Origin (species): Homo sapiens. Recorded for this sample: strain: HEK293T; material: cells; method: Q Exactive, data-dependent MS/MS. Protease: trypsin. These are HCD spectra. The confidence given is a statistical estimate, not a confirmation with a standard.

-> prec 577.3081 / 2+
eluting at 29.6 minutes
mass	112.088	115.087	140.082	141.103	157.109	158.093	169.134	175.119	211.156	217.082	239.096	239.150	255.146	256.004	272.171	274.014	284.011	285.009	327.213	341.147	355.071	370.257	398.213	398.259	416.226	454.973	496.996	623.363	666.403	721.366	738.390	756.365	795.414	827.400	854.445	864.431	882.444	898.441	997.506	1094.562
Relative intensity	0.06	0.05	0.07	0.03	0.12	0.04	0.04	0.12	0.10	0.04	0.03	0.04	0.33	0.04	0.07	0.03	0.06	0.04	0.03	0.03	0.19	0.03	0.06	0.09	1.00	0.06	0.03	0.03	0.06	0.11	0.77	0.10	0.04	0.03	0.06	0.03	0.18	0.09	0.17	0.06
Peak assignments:
y1 +R 175.119
y2 +P 272.171
y4 +GS 416.226
y7 +PQD 756.365
y8 +A 827.400
y9 +A 898.441
y10 +V 997.506
b3 +RVA 327.213
b6 +APQ 623.363
b7 +D 738.390
b8 +G 795.414
b8++ 398.213
b9 +S 882.444
y1-H2O 157.109
y1-NH3 158.093
y2-NH3 255.146
b2-NH3 239.150
b7-NH3 721.366
b9-H2O 864.431
a9 854.445
PQD internal 341.147
imm(R-NH3) 112.088
Likeliest peptide: RVAAPQDGSPR
Certainty: high, 99%
Formula: C47H80N18O16
Theoretical neutral mass: 1152.6000 Da
Share of listed intensity explained: 77%
Bond coverage: 9 of 10
Neutral mass: 1152.602 Da
Stretches of unproven order: P5-Q6